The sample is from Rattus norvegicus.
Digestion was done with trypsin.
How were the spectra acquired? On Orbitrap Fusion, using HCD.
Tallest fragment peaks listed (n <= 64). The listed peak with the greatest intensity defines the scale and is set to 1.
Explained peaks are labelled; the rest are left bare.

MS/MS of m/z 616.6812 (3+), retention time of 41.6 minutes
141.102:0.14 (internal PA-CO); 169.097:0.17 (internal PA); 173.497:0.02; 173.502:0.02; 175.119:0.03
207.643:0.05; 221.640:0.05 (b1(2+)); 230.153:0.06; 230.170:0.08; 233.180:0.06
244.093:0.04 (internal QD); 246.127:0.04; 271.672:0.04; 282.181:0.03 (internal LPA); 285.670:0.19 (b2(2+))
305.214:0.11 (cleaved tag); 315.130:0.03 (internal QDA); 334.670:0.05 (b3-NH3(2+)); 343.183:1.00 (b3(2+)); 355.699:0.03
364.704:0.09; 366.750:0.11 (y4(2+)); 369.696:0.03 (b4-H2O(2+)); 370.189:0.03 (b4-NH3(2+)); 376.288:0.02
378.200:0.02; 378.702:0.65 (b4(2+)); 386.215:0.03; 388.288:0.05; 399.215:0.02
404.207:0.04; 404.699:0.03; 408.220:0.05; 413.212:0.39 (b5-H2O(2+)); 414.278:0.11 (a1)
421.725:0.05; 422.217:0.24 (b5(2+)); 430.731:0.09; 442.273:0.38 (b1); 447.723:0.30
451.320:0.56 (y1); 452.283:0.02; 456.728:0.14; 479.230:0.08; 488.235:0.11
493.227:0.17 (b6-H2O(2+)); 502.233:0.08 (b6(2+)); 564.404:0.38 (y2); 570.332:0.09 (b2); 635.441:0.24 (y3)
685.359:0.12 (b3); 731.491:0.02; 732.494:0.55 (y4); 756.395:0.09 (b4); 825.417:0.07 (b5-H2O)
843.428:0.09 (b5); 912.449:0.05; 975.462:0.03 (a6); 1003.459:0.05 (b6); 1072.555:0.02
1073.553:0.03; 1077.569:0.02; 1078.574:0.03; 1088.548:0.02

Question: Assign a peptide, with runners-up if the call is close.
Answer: (+304.21)-HQDASC(+57.02)LPALK(+304.21)
Assignment confidence: near certain, 99%